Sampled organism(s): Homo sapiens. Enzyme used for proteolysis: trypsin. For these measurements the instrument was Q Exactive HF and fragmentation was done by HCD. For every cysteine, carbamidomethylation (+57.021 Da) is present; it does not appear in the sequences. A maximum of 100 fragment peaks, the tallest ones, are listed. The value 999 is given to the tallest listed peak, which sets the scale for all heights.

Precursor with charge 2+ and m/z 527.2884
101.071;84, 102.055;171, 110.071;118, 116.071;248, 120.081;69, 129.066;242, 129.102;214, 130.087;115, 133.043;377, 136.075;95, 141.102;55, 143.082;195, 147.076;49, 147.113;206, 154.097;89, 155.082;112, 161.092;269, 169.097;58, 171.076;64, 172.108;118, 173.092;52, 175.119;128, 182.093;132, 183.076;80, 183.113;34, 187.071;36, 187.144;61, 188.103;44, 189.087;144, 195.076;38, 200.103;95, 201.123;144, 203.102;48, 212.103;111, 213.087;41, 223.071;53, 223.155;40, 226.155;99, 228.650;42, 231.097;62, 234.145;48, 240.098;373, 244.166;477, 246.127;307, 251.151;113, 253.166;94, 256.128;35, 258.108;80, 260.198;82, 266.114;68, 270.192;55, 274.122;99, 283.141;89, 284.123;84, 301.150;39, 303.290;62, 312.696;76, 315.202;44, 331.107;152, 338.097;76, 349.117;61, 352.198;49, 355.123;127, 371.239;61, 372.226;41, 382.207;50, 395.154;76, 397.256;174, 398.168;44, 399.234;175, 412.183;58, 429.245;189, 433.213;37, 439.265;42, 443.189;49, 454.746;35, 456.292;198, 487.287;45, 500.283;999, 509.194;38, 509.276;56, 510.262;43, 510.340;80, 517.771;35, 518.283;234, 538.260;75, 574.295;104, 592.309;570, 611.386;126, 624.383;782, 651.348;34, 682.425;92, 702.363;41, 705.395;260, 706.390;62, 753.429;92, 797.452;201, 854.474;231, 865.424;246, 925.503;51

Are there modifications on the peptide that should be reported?
No.

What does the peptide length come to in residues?
10 residues long.

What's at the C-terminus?
Arginine (R)

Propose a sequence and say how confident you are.
QATEPAPALR
Certainty: high
Other candidates: n/a

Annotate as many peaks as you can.
101.071 -> a1, 102.055 -> imm E, 172.108 -> a2, 175.119 -> y1, 182.093 -> b2-H2O, 183.076 -> b2-NH3, 200.103 -> b2, 270.192 -> y2-H2O, 283.141 -> b3-H2O, 284.123 -> b3-NH3, 301.150 -> b3, 312.696 -> y6++, 412.183 -> b4-H2O, 439.265 -> y4-NH3, 454.746 -> y9-NH3++, 456.292 -> y4, 518.283 -> precursor-H2O++, 624.383 -> y6, 753.429 -> y7, 854.474 -> y8, 925.503 -> y9
Looks chimeric with: STCIYGGAPK (2+), giving 147.113 -> y1, 189.087 -> b2, 244.166 -> y2, 315.202 -> y3, 349.117 -> b3, 372.226 -> y4, 429.245 -> y5, 592.309 -> y6, 705.395 -> y7, 865.424 -> y8